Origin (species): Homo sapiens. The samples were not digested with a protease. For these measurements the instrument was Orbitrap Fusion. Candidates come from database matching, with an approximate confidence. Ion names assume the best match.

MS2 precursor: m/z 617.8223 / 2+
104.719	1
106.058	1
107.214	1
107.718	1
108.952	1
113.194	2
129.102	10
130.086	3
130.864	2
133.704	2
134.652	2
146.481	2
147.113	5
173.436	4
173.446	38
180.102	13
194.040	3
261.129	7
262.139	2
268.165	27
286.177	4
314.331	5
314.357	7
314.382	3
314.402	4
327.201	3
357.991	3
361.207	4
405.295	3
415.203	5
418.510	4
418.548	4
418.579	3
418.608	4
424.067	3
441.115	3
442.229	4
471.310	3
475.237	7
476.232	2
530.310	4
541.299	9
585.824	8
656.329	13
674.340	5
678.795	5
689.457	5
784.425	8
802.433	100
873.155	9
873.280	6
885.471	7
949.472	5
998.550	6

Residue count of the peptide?
11 residues long.

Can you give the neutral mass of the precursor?
(m/z − 1.00728) × 2 = 1233.630 Da.

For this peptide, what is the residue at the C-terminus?
Lysine, i.e. K.

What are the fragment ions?
147.113 is y1 +K, 262.139 is y2 +D, 361.207 is y3 +V, 476.232 is y4 +D, 802.433 is y7 +PTK, 949.472 is y8 +M(ox), 475.237 is y8^2+, 286.177 is b3 +ATL, 129.102 is y1-H2O, 130.086 is y1-NH3, 784.425 is y7-H2O, 885.471 is y8-CH4SO, 998.550 is y9-CH4SO, 268.165 is b3-H2O, 415.203 is b4-H2O, 585.824 is p-CH4SO^2+, 261.129 is internal-LM(ox), 327.201 is internal-PTK, 442.229 is internal-PTKD, 541.299 is internal-PTKDV, 656.329 is internal-PTKDVD

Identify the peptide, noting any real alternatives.
ATLM(ox)PTKDVDK (99%)

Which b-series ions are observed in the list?
b3.

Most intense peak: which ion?
m/z 802.433: y7, the last 7 residues (PTKDVDK), charge 1+.

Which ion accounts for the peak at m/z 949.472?
What appears at m/z 949.472 is y8, namely the last 8 residues (MPTKDVDK), charge 1+.

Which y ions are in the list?
y1, y2, y3, y4, y7 and y8.